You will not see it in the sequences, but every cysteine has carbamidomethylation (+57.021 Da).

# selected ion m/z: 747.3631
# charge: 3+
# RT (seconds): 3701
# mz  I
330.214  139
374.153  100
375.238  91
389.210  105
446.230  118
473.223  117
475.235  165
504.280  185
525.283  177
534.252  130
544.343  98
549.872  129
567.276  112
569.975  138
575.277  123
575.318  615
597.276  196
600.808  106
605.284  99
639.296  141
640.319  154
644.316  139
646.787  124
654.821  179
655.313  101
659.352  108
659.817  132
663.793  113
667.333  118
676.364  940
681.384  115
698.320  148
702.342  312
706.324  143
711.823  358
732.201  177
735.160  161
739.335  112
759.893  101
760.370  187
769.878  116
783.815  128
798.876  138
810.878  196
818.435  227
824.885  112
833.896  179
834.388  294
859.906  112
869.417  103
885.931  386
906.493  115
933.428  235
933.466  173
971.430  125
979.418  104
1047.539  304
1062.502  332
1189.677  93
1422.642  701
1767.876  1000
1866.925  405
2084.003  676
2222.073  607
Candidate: GVGCVPIHNLMEDAATAEISR, confident
Modified residues: only the fixed ones
Elemental formula: C93H154N28O32S2
Precursor error: -2.3 ppm
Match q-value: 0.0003
Neutral mass: 2239.067 Da
Residues the ladder does not order: G1-V2, G3-C4, P6-L10, I19-R21
Explained peaks: {"y16": 1767.876, "y6": 676.364, "b13": 1422.642, "y19": 2084.003, "y5": 575.318, "y17": 1866.925, "b13++": 711.823, "y10": 1062.502, "b10": 1047.539, "b18++": 933.428, "y8": 818.435, "y11++": 597.276, "y4": 504.280, "y9": 933.466, "b5": 473.223, "b16-NH3++": 824.885, "b17-H2O++": 859.906, "b4": 374.153, "y3": 375.238}

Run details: Protease for the digest: trypsin. Acquisition instrument: Q Exactive.